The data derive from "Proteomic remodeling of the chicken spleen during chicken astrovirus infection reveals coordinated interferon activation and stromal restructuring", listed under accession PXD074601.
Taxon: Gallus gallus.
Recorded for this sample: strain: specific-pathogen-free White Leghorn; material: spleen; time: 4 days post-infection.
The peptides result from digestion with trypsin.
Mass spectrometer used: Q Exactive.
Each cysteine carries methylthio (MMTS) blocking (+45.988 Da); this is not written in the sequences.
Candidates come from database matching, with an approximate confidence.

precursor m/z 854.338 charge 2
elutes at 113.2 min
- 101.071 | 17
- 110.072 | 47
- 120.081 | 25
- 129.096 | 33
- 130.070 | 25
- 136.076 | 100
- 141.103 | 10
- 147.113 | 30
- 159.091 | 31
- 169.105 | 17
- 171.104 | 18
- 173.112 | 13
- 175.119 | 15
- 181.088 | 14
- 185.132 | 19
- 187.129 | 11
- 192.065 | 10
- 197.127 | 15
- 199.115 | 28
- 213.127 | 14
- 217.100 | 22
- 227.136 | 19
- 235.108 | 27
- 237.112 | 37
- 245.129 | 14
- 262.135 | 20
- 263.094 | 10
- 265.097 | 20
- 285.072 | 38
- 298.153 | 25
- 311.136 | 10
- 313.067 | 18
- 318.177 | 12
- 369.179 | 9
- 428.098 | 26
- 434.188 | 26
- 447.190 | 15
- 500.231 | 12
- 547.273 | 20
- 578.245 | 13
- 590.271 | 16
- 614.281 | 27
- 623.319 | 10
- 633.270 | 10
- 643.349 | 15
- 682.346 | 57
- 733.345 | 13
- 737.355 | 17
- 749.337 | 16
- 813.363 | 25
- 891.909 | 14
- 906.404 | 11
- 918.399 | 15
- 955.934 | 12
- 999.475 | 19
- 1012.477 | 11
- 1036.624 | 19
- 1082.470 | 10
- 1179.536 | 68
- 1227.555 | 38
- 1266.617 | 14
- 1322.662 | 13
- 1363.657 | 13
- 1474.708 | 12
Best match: YCDTPGEYWLGN[+0.9840]DK
Chance of being right: 0.98
Not ruled out: none
Chemical formula: C75H102N16O26S2
Bonds covered: 9 of 13
Protein: Fibrinogen beta chain (FGB, Q02020)
Residues: 288-301
Taxon: Gallus gallus
Measured neutral mass: 1706.661 Da
Order taken from the database: Y1-C2, G6-Y8, G11-N12
Annotation:
- 101.071 | 17 ?
- 110.072 | 47 ?
- 120.081 | 25 ?
- 129.096 | 33 ?
- 130.070 | 25 ?
- 136.076 | 100 immonium Y
- 141.103 | 10 ?
- 147.113 | 30 y1
- 159.091 | 31 immonium W
- 169.105 | 17 ?
- 171.104 | 18 ?
- 173.112 | 13 ?
- 175.119 | 15 ?
- 181.088 | 14 ?
- 185.132 | 19 ?
- 187.129 | 11 ?
- 192.065 | 10 ?
- 197.127 | 15 ?
- 199.115 | 28 ?
- 213.127 | 14 ?
- 217.100 | 22 ?
- 227.136 | 19 ?
- 235.108 | 27 ?
- 237.112 | 37 ?
- 245.129 | 14 ?
- 262.135 | 20 y2
- 263.094 | 10 ?
- 265.097 | 20 ?
- 285.072 | 38 a2
- 298.153 | 25 ?
- 311.136 | 10 ?
- 313.067 | 18 b2
- 318.177 | 12 ?
- 369.179 | 9 ?
- 428.098 | 26 b3
- 434.188 | 26 y4
- 447.190 | 15 internal-PGEY
- 500.231 | 12 ?
- 547.273 | 20 y5
- 578.245 | 13 ?
- 590.271 | 16 y10 2+
- 614.281 | 27 ?
- 623.319 | 10 ?
- 633.270 | 10 internal-PGEYW
- 643.349 | 15 ?
- 682.346 | 57 ?
- 733.345 | 13 y6
- 737.355 | 17 ?
- 749.337 | 16 ?
- 813.363 | 25 ?
- 891.909 | 14 ?
- 906.404 | 11 ?
- 918.399 | 15 ?
- 955.934 | 12 ?
- 999.475 | 19 ?
- 1012.477 | 11 ?
- 1036.624 | 19 ?
- 1082.470 | 10 y9
- 1179.536 | 68 y10
- 1227.555 | 38 ?
- 1266.617 | 14 ?
- 1322.662 | 13 ?
- 1363.657 | 13 ?
- 1474.708 | 12 ?